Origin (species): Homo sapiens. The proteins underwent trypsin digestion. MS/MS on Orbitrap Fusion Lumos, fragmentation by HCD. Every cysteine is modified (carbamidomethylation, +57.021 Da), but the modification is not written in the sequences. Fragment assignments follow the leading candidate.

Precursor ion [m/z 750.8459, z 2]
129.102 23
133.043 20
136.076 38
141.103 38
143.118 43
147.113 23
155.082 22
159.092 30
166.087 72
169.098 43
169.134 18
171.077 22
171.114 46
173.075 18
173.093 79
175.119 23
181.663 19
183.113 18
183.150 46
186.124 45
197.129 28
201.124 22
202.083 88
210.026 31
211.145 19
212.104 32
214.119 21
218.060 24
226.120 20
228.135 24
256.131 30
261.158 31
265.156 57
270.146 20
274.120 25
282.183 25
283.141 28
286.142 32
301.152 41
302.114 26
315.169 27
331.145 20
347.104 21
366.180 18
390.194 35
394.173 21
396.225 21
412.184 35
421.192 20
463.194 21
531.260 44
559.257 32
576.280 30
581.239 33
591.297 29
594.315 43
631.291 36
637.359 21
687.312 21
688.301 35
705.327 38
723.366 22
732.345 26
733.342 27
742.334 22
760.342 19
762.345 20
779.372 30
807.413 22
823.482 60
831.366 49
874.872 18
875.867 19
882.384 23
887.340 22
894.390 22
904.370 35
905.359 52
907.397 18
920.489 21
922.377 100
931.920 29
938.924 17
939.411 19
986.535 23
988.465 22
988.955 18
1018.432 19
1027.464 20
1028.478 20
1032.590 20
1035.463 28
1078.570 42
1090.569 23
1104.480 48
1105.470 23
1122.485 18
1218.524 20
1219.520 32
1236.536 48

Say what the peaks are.
166.087,y1
265.156,y2
171.114,b2
228.135,b3
315.169,b4
576.280,b6
705.327,b7
762.345,b8
922.377,b9
1035.463,b10
1122.485,b11
1236.536,b12
907.397,y8-H2O
412.184,b5-NH3
559.257,b6-NH3
687.312,b7-H2O
688.301,b7-NH3
904.370,b9-H2O
1018.432,b10-NH3
1104.480,b11-H2O
1105.470,b11-NH3
1218.524,b12-H2O
1219.520,b12-NH3
143.118,a2
742.334,parent-NH3++
202.083,int(GGS)
283.141,int(SNV-H2O)
301.152,int(SNV)
331.145,int(GCI)
347.104,int(EGC)
133.043,imm. C(cam)

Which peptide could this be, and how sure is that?
LGGSNFEGCISNVF (prob. 99%)

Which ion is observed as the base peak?
The peak at m/z 922.377 is assigned to b9, which represents the first 9 residues (LGGSNFEGC), charge 1+.

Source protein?
Laminin subunit alpha-3 (LAMA3, Q16787), residues 2887 to 2900.

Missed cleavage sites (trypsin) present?
The peptide contains none.

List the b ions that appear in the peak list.
b2, b3, b4, b6, b7, b8, b9, b10, b11 and b12.